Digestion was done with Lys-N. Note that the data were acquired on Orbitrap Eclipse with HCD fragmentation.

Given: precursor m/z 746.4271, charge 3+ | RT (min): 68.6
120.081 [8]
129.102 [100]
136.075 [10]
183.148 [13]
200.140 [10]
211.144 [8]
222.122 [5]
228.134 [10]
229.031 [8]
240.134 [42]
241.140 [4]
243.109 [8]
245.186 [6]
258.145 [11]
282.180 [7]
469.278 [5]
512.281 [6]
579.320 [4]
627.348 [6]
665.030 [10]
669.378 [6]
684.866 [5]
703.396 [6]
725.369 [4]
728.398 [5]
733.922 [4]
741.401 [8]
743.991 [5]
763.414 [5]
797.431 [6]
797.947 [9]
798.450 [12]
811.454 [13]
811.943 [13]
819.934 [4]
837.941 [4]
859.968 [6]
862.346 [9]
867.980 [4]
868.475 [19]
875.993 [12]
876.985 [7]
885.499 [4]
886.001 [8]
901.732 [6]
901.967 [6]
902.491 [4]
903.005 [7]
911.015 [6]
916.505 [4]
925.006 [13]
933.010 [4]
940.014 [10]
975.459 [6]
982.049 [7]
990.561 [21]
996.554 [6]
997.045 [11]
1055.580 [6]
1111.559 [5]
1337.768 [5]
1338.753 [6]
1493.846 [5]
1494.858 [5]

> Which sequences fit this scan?
- KEPIAASTNRGKDLIGVQNLL, probability 99%

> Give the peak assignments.
y2 +LL at 245.19; y17 2+ at 885.50; y19 2+ +PI at 990.56; b2 +KE at 258.15; b8 at 798.45; b12 2+ at 627.35; b13 2+ +D at 684.87; b14 2+ +L at 741.40; b15 2+ +I at 797.95; b17 2+ +GV at 875.99; b18 2+ +Q at 940.01; b19 2+ +N at 997.05; y4-H2O at 469.28; y17-NH3 2+ at 876.99; y19-NH3 2+ at 982.05; b2-H2O at 240.13; internal-PIA at 282.18; y17 2+ isotope at 886.00